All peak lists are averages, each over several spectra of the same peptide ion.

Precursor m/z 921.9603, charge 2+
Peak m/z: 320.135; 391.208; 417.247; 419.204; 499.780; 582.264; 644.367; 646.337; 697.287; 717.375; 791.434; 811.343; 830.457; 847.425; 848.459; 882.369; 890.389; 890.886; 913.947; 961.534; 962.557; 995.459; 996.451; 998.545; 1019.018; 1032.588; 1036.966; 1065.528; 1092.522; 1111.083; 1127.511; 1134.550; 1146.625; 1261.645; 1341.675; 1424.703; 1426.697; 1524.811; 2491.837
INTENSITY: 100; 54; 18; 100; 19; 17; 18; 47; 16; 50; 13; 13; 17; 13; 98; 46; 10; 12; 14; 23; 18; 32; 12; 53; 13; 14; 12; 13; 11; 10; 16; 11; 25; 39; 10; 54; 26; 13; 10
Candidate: Q[-17.0265]HAVYDNAIGFNIELR, probability 99%
Formula: C83H123N23O25
Explained intensity: 67%
From protein: LPS-assembly protein LptD (lptD, P31554)
Residues: 744-759
Organism: Escherichia coli
Peak identities:
  320.135 b3+
  391.208 a4+
  417.247 y3+
  419.204 b4+
  582.264 b5+
  644.367 y5+
  697.287 b6+
  791.434 y6+
  811.343 b7+
  830.457 y7-H2O+
  848.459 y7+
  882.369 b8+
  961.534 y8+
  995.459 b9+
  996.451 b9+ isotope
  1032.588 y9+
  1146.625 y10+
  1261.645 y11+
  1424.703 y12+
  1426.697 b13+

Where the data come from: The analysed material came from Escherichia coli. Fragmentation used: HCD.